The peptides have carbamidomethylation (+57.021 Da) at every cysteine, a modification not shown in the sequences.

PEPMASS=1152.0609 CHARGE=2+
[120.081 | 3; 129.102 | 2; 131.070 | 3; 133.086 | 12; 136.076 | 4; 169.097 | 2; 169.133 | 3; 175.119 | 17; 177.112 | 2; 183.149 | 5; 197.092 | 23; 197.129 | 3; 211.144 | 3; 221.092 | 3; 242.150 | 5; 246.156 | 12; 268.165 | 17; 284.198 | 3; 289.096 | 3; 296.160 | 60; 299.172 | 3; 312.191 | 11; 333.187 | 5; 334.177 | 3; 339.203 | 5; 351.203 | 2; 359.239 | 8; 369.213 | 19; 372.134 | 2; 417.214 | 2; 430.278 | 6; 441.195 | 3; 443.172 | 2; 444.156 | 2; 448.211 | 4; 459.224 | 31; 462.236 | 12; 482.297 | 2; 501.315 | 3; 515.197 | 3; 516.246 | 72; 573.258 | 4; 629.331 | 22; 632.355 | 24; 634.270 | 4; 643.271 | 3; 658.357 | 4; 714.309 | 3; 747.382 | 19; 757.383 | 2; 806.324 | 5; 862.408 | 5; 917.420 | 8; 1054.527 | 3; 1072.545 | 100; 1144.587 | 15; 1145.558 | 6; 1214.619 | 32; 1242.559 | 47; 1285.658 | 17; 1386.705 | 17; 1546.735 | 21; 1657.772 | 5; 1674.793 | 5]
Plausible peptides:
1. [Formyl]-APVYGLQCTAAAPLDDMAALAR (good)
Modifications: formylation on the N-terminus
Theoretical neutral mass: 2302.1086 Da
Bond coverage: 18 of 21
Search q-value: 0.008
Observed mass: 2302.107 Da
Interpreted peaks: immonium Y = 136.076, a2 = 169.097, internal PV-28 = 169.133, y1 = 175.119, internal PL-28 = 183.149, b2 = 197.092, internal PV = 197.129, internal PL = 211.144, internal YG = 221.092, internal LQ = 242.150, y2 = 246.156, a3 = 268.165, internal QC = 289.096, b3 = 296.160, internal GLQ = 299.172, internal YGL = 334.177, y3 = 359.239, internal PVYG = 417.214, y4 = 430.278, internal PLDD = 441.195, b4 = 459.224, internal YGLQ = 462.236, y5 = 501.315, b5 = 516.246, b6 = 629.331, y6 = 632.355, internal PLDDMA = 643.271, internal PVYGLQ = 658.357, y7 = 747.382, b7 = 757.383, y8 = 862.408, b8 = 917.420, y10-18 = 1054.527, y10 = 1072.545, y12 = 1214.619, y13 = 1285.658, y14 = 1386.705, y15 = 1546.735, y16-17 = 1657.772, y16 = 1674.793

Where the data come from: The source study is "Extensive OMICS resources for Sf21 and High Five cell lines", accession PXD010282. Species listed for the study: Spodoptera frugiperda and Trichoplusia ni. Recorded for this sample: strain: Sf21; material: cells; extract: tryptic peptides, high pH reversed-phase prefractionated; method: MaxQuant Andromeda peak list, HCD FTMS. The proteins had been digested by trypsin. Peaks come from MaxQuant's processed lists, in which most multiply charged fragments are given as 1+.